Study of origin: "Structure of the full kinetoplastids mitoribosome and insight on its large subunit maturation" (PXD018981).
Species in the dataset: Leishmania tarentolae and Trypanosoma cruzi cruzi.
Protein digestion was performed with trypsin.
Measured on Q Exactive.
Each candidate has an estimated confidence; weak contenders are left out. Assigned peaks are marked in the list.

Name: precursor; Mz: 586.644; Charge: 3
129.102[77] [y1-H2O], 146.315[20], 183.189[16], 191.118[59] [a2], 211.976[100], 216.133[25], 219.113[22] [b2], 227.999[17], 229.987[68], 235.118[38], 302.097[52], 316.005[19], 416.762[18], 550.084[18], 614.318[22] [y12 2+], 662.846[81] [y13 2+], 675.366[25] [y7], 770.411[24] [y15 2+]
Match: AFSKPHASEKEAVASAK
Estimated probability: 0.90
Modifications: none | Elemental formula: C77H124N22O25 | Theoretical neutral mass: 1756.9108 Da | Share of listed intensity explained: 44%